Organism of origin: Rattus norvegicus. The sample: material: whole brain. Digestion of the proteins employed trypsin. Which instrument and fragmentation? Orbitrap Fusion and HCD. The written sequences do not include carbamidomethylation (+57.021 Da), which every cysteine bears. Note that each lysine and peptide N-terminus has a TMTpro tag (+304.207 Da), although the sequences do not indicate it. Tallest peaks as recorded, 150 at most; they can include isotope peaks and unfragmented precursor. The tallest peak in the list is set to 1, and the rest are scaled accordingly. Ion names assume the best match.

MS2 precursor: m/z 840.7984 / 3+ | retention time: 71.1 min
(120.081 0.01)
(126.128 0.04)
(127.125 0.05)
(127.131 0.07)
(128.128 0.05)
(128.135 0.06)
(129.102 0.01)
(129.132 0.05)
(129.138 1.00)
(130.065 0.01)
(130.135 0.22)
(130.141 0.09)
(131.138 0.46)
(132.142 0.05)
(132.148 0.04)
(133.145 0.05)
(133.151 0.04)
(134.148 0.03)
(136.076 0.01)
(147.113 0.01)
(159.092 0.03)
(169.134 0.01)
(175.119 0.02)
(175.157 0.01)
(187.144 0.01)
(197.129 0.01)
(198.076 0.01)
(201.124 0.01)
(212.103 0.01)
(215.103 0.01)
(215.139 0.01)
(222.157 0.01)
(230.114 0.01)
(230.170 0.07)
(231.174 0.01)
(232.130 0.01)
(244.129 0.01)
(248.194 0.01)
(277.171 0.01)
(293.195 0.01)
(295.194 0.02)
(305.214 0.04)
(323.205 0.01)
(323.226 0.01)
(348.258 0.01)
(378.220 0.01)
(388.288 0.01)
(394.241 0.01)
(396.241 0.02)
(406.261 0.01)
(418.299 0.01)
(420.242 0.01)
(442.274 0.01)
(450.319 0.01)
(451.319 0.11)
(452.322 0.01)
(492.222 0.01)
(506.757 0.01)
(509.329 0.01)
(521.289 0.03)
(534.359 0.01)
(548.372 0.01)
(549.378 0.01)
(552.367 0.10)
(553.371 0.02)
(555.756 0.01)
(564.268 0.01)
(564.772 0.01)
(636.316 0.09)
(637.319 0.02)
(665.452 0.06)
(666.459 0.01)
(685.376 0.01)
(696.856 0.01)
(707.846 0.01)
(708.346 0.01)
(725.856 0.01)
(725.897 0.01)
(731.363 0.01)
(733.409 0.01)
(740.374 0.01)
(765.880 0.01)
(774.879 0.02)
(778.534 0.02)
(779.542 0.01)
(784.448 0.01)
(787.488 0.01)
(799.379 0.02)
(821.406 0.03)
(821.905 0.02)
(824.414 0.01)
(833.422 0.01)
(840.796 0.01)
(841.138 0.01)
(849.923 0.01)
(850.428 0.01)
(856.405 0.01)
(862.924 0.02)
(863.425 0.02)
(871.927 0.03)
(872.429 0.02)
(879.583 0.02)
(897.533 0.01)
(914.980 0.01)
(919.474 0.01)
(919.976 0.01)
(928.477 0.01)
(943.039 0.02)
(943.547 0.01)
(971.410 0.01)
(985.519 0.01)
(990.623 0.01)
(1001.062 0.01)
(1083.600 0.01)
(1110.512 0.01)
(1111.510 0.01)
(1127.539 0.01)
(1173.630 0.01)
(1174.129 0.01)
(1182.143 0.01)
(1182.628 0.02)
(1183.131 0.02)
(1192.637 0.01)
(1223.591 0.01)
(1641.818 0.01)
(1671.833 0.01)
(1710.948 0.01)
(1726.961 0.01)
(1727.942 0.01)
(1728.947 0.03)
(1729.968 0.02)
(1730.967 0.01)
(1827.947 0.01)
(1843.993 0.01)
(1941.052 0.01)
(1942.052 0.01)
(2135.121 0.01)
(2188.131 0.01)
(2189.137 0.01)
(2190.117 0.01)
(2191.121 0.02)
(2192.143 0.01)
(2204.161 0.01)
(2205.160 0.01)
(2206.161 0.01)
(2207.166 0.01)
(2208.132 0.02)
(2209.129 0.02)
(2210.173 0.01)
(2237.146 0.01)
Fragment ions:
| m/z | ion |
|---|---|
| 451.319 | y1 +K |
| 552.367 | y2 +T |
| 665.452 | y3 +L |
| 778.534 | y4 +L |
| 879.583 | y5 +T |
| 943.039 | y14^2 |
| 406.261 | b1 +T |
| 521.289 | b2 +D |
| 636.316 | b3 +D |
| 799.379 | b4 +Y |
| 856.405 | b5 +G |
| 506.757 | b6^2 +R |
| 564.268 | b7^2 +D |
| 707.846 | b10^2 +LSS |
| 821.406 | b12^2 +VQ |
| 871.927 | b13^2 +T |
| 928.477 | b14^2 +L |
| 534.359 | y2-H2O |
| 990.623 | y6-NH3 |
| 1110.512 | b7-NH3 |
| 555.756 | b7-NH3^2 |
| 1223.591 | b8-NH3 |
| 862.924 | b13-H2O^2 |
| 919.474 | b14-H2O^2 |
| 840.796 | parent^3 |
| 187.144 | int TL-CO |
| 197.129 | int TL-H2O |
| 201.124 | int LS |
| 212.103 | int QT-H2O |
| 215.139 | int TL |
| 230.114 | int QT |
| 492.222 | int DYGR |
| 136.076 | Y immonium |
| 305.214 | tag ion |
| 126.128 | tag reporter |
| 127.125 | tag reporter |
| 127.131 | tag reporter |
| 128.128 | tag reporter |
| 128.135 | tag reporter |
| 129.132 | tag reporter |
| 129.138 | tag reporter |
| 130.135 | tag reporter |
| 130.141 | tag reporter |
| 131.138 | tag reporter |
| 132.142 | tag reporter |
| 132.148 | tag reporter |
| 133.145 | tag reporter |
| 133.151 | tag reporter |
| 134.148 | tag reporter |
| 452.322 | y1 13C |
| 553.371 | y2 13C |
| 564.772 | b7^2 13C |
| 637.319 | b3 13C |
| 666.459 | y3 13C |
| 708.346 | b10^2 13C |
| 779.542 | y4 13C |
| 821.905 | b12^2 13C |
| 841.138 | parent^3 13C |
| 863.425 | b13-H2O^2 13C |
| 872.429 | b13^2 13C |
| 919.976 | b14-H2O^2 13C |
| 943.547 | y14^2 13C |
| 1111.510 | b7-NH3 13C |
Possible identities: {"TDDYGRDLSSVQTLLTK": "99%"}
Mods: only the fixed ones; Formula: C97[13C]14H184N24[15N]4O37; Calculated mass: 2519.3728 Da; Matched intensity: 77%; Cleavages seen: 13 of 16; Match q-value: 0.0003; Precursor neutral mass: 2519.373 Da